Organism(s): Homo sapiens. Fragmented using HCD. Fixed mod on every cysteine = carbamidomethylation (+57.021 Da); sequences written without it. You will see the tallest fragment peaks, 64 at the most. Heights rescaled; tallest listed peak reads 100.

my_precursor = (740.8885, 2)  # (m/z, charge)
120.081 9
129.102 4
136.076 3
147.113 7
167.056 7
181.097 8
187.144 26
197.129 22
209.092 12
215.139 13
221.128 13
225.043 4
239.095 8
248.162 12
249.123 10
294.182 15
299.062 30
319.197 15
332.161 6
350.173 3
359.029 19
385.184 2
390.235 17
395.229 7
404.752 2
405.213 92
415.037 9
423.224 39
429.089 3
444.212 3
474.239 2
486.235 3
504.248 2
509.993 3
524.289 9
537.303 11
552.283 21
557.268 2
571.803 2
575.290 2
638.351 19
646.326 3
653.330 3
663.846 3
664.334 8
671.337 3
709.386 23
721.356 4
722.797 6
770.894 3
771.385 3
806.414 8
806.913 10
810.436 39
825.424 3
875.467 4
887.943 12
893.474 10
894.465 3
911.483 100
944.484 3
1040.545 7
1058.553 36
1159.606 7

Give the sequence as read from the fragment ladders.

For precursor m/z 740.8885 and charge 2+: neutral mass 1479.762 Da.

y fragments, read from the C-terminus, starting with one water and one proton (19.018):
y1 147.113: +128.095 = K
y2 248.162: +101.049 = T
y3 319.197: +71.035 = A
y4 390.235: +71.038 = A
y5 537.303: +147.068 = F
y6 638.351: +101.048 = T
y7 709.386: +71.035 = A
y8 810.436: +101.050 = T
y9 911.483: +101.047 = T
y10 1058.553: +147.070 = F
y11 1159.606: +101.053 = T
Last y ion to MH+: 321.16 = an unassigned stretch

b-ion ladder, read starting at the N-terminus, from a single proton (1.007):
b2 209.092: +208.085 = perhaps A + H (order unknown)
b4 423.224: +214.132 = perhaps L/I + T (order unknown)
b6 671.337: +248.113 = perhaps F + T (order unknown)

From b 209.092, y 1159.606 and the neutral mass: 113.08 = L/I

From these steps alone: [gap 208.085]LTFTTATFAATK. I and L are not distinguished.

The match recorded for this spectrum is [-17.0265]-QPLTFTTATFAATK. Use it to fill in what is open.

- [-17.0265]-QP: calculated 208.085, observed 208.085
Calculated mass 1479.761 Da; observed 1479.762 Da.

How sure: confident, 99%
Peak labels: 120.081 F immonium; 129.102 y1-H2O; 147.113 y1; 181.097 a2; 187.144 LT-CO internal; 197.129 LT-H2O internal; 209.092 b2; 215.139 LT internal; 221.128 TF-CO internal; 248.162 y2; 249.123 TF internal; 294.182 a3; 319.197 y3; 332.161 TFT-H2O internal; 350.173 TFT internal; 390.235 y4; 395.229 a4; 405.213 b4-H2O; 423.224 b4; 537.303 y5; 552.283 b5-H2O; 638.351 y6; 653.330 b6-H2O; 671.337 b6; 709.386 y7; 810.436 y8; 893.474 y9-H2O; 894.465 y9-NH3; 911.483 y9; 1040.545 y10-H2O; 1058.553 y10; 1159.606 y11